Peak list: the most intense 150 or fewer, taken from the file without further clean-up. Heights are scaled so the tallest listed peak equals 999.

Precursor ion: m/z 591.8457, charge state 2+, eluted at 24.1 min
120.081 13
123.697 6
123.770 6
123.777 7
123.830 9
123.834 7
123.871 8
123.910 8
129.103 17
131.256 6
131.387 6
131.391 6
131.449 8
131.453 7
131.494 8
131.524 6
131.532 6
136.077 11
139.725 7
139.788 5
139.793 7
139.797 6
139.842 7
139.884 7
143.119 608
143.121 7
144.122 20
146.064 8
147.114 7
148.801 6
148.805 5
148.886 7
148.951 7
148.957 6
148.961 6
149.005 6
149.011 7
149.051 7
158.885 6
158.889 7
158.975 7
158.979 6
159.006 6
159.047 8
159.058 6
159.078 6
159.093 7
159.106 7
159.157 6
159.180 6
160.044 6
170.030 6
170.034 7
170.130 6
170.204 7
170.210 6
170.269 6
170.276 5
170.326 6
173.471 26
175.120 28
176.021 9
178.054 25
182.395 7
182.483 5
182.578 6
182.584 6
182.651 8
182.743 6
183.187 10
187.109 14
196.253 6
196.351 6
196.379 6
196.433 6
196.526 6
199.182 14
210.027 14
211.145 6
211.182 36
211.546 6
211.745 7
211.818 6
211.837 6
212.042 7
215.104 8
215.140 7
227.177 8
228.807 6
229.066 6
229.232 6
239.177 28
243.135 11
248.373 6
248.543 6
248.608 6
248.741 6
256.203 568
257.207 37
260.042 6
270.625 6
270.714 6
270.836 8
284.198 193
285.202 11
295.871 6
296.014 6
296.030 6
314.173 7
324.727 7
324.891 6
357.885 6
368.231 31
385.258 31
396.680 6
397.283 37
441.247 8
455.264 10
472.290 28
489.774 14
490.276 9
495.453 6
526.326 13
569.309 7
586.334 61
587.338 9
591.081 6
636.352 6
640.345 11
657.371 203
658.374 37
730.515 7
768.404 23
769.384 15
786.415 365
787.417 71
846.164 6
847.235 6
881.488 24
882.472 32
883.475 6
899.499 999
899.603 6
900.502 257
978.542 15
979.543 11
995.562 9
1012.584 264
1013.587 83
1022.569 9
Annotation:
- y1 +R, 175.120
- y3 +PL, 385.258
- y4 +S, 472.290
- y5 +N, 586.334
- y6 +A, 657.371
- y7 +E, 786.415
- y8 +L, 899.499
- y9 +L, 1012.584
- b2 +(cam)-IL, 284.198
- b3 +L, 397.283
- b4 +E, 526.326
- y3-17, 368.231
- y4-17, 455.264
- y5-17, 569.309
- y6-17, 640.345
- y7-18, 768.404
- y7-17, 769.384
- y8-18, 881.488
- y8-17, 882.472
- y8-18^2, 441.247
- y9-17, 995.562
- a1, 143.119
- a2, 256.203
- internal-LL-28, 199.182
- internal-PL, 211.145
- internal-LE-28, 215.140
- internal-LL, 227.177
- internal-LE, 243.135
- internal-LEA, 314.173
- a1 iso1, 144.122
- a2 iso1, 257.207
- b2 iso1, 285.202
- y5 iso1, 587.338
- y6 iso1, 658.374
- y7 iso1, 787.417
- y8-17 iso1, 883.475
- y8 iso1, 900.502
- y9 iso1, 1013.587
Assignment: (cam)-ILLEANSPLR (prob. 85%)
Elemental formula: C52H91N15O16; Matched intensity: 83%; Bond coverage: 8 of 9; From protein: Homoserine dehydrogenase (hom, Q1Q4Z4); Position in protein: 21-30; Protein's organism: Kuenenia stuttgartiensis; Precursor neutral mass: 1181.677 Da; Order not fixed by the main ion series: P8-L9

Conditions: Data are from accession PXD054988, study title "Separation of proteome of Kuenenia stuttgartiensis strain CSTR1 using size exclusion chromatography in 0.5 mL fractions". Sample: Candidatus Kuenenia stuttgartensis. Protein cleavage by trypsin. How were the spectra acquired? On Orbitrap Fusion, using HCD.